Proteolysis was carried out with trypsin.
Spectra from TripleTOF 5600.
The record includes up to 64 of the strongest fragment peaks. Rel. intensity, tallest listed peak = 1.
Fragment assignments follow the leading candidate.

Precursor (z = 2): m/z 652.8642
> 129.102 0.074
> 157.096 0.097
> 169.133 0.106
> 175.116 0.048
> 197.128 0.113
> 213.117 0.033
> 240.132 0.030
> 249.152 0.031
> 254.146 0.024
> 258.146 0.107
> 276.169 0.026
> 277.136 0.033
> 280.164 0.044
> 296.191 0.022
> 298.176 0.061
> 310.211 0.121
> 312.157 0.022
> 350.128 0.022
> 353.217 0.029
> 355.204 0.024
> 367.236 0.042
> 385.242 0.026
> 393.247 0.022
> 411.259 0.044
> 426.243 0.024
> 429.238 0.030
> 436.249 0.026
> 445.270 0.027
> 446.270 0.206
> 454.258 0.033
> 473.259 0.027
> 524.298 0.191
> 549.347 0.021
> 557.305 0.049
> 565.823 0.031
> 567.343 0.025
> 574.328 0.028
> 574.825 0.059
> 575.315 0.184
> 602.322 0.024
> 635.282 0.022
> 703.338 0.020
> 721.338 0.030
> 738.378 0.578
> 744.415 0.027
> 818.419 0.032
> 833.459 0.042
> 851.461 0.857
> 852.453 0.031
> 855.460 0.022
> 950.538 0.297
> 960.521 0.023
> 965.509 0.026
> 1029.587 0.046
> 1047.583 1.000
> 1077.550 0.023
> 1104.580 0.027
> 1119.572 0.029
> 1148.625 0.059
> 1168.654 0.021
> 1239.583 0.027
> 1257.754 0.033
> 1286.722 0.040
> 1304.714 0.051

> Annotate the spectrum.
175.12 y1, 276.17 y2, 446.27 y4, 575.32 y5, 738.38 y6, 851.46 y7, 950.54 y8, 1047.58 y9, 524.30 y9^2, 1148.63 y10, 574.83 y10^2, 157.10 b2, 258.15 b3, 355.20 b4, 454.26 b5, 567.34 b6, 429.24 y4-17, 557.31 y5-18, 721.34 y6-17, 833.46 y7-18, 1029.59 y9-18, 565.82 y10-18^2, 240.13 b3-18, 436.25 b5-18, 549.35 b6-18, 129.10 a2, 1304.71 parent, 169.13 PV-28 internal, 197.13 PV internal, 280.16 VTP-18 internal, 298.18 VTP internal, 310.21 PVL internal, 411.26 TPVL internal, 602.32 PVLYE internal

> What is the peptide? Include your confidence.
GVTPVLYEGLTR
Confidence: 0.99
Other candidates: -

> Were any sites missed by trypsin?
The peptide contains none.

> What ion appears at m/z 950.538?
The signal at m/z 950.538 is annotated y8: the last 8 residues (VLYEGLTR), charge 1+.